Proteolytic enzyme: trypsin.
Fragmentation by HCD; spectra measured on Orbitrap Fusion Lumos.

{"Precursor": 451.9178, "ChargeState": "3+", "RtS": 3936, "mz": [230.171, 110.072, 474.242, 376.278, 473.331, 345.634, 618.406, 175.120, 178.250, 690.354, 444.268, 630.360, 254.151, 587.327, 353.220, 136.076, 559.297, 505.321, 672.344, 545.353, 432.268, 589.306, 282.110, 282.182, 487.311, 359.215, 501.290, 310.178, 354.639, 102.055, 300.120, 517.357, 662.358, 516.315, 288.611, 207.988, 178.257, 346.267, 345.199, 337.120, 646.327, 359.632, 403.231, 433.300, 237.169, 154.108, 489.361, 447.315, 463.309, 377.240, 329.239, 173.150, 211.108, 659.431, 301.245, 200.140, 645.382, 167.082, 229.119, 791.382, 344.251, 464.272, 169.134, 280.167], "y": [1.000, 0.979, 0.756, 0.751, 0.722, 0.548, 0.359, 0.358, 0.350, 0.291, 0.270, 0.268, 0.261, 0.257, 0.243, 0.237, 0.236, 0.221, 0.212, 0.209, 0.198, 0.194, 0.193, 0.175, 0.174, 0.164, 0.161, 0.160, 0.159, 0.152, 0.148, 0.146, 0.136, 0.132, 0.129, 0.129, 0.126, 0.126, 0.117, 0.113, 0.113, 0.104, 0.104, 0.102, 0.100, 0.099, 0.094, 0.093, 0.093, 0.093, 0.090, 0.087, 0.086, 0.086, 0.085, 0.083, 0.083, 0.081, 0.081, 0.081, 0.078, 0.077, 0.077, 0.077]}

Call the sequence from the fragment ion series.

Precursor (3+) at m/z 451.9178: neutral mass 1352.732 Da.

For the y series, read from the C-terminus and start from water plus a proton (19.018):
y1 175.120: +156.102 = R
y3 403.231: +228.111 = tentatively D + L/I, or E + V, or M + P, order unknown
y4 516.315: +113.084 = L/I
y5 630.360: +114.045 = N
Remaining mass between the last y ion and MH+: 723.38 = an unread stretch

b series | from N-terminus | start H+ (1.007):
b1 359.215: +358.208 = E with the terminal +229.16
b2 474.242: +115.027 = D
b3 587.327: +113.085 = L/I

Between the cleavages of b 587.327 and y 630.360, by the precursor mass: 137.06 = H

That gives [TMT6plex]-EDLHNL[gap 228.111]R; these steps do not settle the rest. Read L as L or I.

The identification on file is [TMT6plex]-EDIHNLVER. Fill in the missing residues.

228.111: VE, 228.111 by calculation
Calculated mass 1352.725 Da; observed 1352.732 Da.

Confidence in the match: 0.99
Ions assigned:
mz,ion
175.12,y1
403.23,y3
516.32,y4
630.36,y5
359.22,b1
474.24,b2
587.33,b3
102.06,immonium E
110.07,immonium H
230.17,intact tag